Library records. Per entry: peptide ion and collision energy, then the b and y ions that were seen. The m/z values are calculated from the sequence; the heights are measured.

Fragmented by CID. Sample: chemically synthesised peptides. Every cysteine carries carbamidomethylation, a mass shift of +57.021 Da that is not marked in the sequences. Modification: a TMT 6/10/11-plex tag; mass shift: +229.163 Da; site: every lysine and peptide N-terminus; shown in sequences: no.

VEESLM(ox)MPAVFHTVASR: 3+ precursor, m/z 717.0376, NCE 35
262.151 24 y2
329.239 73 b1
333.188 49 y3
335.685 49 y6(2+)
409.219 73 y7(2+)
432.257 171 y4
458.281 317 b2
494.272 24 y9(2+)
533.304 487 y5
542.799 999 y10(2+)
587.324 122 b3
608.319 341 y11(2+)
670.363 658 y6
674.356 414 b4
681.836 244 y12(2+)
738.379 49 y13(2+)
781.895 49 y14(2+)
787.440 609 b5
808.904 97 b12(2+)
817.432 707 y7
846.416 49 y15(2+)
859.428 171 b13(2+)
908.962 49 b14(2+)
910.937 49 y16(2+)
916.500 268 y8
934.475 609 b6
944.481 97 b15(2+)
987.537 292 y9
1065.516 536 b7
1084.590 901 y10
1215.630 122 y11
1233.606 73 b9
1332.674 49 b10

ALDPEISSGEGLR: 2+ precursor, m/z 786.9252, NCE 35
301.207 70 b1
345.224 50 y3
414.291 80 b2
474.267 10 y4
529.318 989 b3
531.289 20 y5
618.321 20 y6
626.371 10 b4
636.825 10 y12(2+)
705.353 50 y7
755.414 140 b5
818.437 80 y8
868.498 50 b6
947.479 20 y9
955.530 30 b7
1044.532 999 y10
1099.583 10 b9
1159.559 40 y11
1228.626 40 b10
1272.643 30 y12
1285.647 20 b11
1398.731 40 b12